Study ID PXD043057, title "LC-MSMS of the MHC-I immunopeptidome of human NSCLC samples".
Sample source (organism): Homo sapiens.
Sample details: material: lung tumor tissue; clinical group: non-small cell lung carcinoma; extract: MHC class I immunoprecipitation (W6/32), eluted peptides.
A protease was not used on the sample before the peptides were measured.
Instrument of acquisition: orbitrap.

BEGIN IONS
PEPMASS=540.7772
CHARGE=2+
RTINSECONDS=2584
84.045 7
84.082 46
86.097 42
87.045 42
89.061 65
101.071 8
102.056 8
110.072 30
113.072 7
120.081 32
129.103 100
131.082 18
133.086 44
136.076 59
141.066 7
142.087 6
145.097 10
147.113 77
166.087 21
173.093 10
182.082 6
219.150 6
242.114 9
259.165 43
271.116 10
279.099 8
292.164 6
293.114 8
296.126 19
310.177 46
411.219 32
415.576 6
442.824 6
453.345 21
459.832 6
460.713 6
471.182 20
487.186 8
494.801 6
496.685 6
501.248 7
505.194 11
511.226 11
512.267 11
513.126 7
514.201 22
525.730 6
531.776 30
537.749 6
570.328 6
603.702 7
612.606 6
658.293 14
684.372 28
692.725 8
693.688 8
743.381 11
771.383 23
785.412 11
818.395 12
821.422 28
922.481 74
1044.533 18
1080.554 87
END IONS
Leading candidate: GTTHNFLYK
Confidence in the match: 0.99
Mods: none
Theoretical neutral mass: 1079.5400 Da
Error: -0.1 ppm
Share of listed intensity explained: 58%
Source protein: Cytosolic phospholipase A2 gamma (PLA2G4C, Q9UP65)
Location: 358-366
Protein's organism: Homo sapiens
Precursor neutral mass: 1079.540 Da
Assignments: 147.113 y1, 310.177 y2, 570.328 y4, 684.372 y5, 411.219 y6²⁺, 922.481 y7, 512.267 y8²⁺, 511.226 b5, 658.293 b6, 771.383 b7, 129.103 y1-H2O, 292.164 y2-H2O, 141.066 b2-H2O, 242.114 b3-H2O, 131.082 a2, 743.381 a7, 531.776 precursor-H2O²⁺, 1080.554 precursor, 84.082 K-NH3 immonium, 86.097 L/I immonium, 110.072 H immonium, 120.081 F immonium, 136.076 Y immonium